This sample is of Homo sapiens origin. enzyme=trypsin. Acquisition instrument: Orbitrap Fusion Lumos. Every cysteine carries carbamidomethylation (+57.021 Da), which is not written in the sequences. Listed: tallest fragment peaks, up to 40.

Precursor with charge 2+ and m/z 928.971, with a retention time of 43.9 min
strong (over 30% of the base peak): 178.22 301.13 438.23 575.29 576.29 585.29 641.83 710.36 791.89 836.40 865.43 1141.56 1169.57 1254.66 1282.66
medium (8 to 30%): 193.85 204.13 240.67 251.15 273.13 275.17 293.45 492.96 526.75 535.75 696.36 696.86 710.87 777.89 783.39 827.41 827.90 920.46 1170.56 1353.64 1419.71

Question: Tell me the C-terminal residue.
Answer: Lysine, written K.

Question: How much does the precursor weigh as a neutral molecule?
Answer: Mass (neutral) 1855.927 Da, computed as (m/z − 1.00728) × 2.

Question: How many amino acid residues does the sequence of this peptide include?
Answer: Length: 16 residues.

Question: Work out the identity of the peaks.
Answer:
1282.66 → b11
710.36 → b12 2+
438.23 → y4
836.40 → b7
1169.57 → b10
1254.66 → a11
576.29 → b10-H2O 2+
585.29 → b10 2+
301.13 → int HY
575.29 → y5
641.83 → b11 2+
791.89 → b13 2+
920.46 → precursor-NH3 2+
535.75 → b9 2+
251.15 → b2
526.75 → b9-H2O 2+
1419.71 → b12
827.41 → b14 2+
273.13 → int HY-CO
275.17 → y3
204.13 → y2

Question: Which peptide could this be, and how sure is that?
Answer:
* HLRDQADFSVLHYAGK (99%)

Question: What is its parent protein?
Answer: Myosin-14 (MYH14, Q7Z406), residues 587 to 602.

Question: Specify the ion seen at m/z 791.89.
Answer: The ion b13 2+ accounts for m/z 791.89: the first 13 residues (HLRDQADFSVLHY), charge 2+.

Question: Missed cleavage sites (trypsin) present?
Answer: Yes; the enzyme missed 1, after R3.

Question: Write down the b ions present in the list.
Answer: b2, b7, b9, b10, b11, b12, b13 and b14.